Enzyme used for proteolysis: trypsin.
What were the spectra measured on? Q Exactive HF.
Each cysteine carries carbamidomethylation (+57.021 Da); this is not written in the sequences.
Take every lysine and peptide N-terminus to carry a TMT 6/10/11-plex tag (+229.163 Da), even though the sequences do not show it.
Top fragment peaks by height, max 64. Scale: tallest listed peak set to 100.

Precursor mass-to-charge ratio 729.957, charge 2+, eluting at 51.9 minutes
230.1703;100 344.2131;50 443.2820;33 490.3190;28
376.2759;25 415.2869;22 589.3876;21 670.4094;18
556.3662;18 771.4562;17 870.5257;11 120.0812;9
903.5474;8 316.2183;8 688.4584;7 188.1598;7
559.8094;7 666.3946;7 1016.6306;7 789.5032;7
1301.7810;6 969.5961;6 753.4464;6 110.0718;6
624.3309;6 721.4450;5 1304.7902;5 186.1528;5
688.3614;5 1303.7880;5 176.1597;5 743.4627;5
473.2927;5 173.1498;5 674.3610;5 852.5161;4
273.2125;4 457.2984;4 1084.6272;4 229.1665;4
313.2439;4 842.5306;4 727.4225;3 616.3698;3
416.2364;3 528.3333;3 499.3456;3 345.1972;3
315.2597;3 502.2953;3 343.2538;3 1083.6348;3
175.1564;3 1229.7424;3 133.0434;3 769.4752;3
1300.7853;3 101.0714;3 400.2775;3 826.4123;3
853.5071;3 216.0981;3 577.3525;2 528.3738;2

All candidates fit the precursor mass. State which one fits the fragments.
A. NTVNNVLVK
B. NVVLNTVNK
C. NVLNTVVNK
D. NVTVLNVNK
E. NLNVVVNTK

C fits best.

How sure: 0.99
Peak annotations: 376.2759 (y1), 490.3190 (y2), 589.3876 (y3), 688.4584 (y4), 789.5032 (y5), 903.5474 (y6), 1016.6306 (y7), 344.2131 (b1), 443.2820 (b2), 556.3662 (b3), 670.4094 (b4), 771.4562 (b5), 870.5257 (b6), 969.5961 (b7), 1083.6348 (b8), 473.2927 (y2-NH3), 753.4464 (b5-H2O), 852.5161 (b6-H2O), 853.5071 (b6-NH3), 316.2183 (a1), 415.2869 (a2), 528.3738 (a3), 743.4627 (a5), 842.5306 (a6), 721.4450 (p-NH3^2), 216.0981 (int(NT)), 230.1703 (intact tag)